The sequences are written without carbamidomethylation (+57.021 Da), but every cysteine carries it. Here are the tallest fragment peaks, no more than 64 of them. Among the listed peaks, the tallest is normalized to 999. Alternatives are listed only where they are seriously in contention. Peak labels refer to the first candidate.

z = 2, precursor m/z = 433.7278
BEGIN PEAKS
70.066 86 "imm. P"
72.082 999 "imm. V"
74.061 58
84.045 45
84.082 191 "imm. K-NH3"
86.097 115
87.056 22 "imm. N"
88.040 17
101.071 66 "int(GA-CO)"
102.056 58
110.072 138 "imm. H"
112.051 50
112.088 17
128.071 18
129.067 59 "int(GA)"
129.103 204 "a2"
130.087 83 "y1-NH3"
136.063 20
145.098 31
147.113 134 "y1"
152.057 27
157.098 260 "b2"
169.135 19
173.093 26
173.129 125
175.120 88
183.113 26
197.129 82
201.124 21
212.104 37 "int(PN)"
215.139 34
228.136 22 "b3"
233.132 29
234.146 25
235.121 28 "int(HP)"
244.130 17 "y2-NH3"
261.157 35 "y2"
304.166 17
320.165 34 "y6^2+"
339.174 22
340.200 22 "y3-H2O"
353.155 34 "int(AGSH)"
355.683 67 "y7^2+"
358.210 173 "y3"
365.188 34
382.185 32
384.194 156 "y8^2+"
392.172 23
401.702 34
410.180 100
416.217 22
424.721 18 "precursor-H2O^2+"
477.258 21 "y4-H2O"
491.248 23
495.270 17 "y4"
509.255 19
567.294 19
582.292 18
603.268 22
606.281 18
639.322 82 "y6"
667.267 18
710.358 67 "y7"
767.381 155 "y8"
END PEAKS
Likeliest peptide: VGAGSHPNK [99%]
Calculated monoisotopic mass: 865.4406 Da | Explained intensity: 71% | Backbone bonds with an ion: 7 of 8 | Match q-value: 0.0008 | Protein match: Filamin-A (FLNA, P21333) | Residues: 763-771 | Order taken from the database: G4-S5

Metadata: Organism of origin: Homo sapiens. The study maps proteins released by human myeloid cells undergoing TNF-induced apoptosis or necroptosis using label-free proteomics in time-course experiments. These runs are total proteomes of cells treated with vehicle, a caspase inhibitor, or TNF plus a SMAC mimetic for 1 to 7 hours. Sample details: time: 3 h; method: label-free. The proteins had been digested by trypsin. Acquired with HCD fragmentation.